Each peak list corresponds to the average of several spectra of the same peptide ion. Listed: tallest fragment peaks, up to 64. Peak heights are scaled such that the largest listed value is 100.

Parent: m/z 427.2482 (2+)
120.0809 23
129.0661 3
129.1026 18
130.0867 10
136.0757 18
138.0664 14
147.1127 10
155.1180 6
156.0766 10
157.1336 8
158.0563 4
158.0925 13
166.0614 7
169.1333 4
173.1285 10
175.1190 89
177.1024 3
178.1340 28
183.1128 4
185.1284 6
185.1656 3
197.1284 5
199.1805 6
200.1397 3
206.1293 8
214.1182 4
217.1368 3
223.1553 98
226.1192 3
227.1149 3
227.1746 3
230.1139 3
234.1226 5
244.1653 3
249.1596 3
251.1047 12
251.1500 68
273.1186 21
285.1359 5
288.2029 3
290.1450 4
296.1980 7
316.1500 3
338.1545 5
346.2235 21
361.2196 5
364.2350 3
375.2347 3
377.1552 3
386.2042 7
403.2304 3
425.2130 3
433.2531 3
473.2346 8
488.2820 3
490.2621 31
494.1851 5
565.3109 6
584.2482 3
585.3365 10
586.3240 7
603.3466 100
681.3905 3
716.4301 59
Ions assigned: 175.1190 [y1 +R] | 290.1450 [y2 +D] | 403.2304 [y3 +I] | 490.2621 [y4 +S] | 603.3466 [y5 +I] | 716.4301 [y6 +L] | 251.1500 [b2 +HL] | 364.2350 [b3 +I] | 158.0925 [y1-NH3] | 273.1186 [y2-NH3] | 386.2042 [y3-NH3] | 473.2346 [y4-NH3] | 585.3365 [y5-H2O] | 586.3240 [y5-NH3] | 346.2235 [b3-H2O] | 433.2531 [b4-H2O] | 223.1553 [a2] | 199.1805 [internal LI-CO] | 227.1746 [internal LI] | 316.1500 [internal SID]
Assignment: HLISIDR - 99%
PTMs: none
Molecular formula: C37H64N12O11
Explained intensity: 65%
Protein: NADH-quinone oxidoreductase subunit C/D (nuoC, P33599)
Order taken from the database: none

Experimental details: Derived from Escherichia coli. Acquired with HCD fragmentation.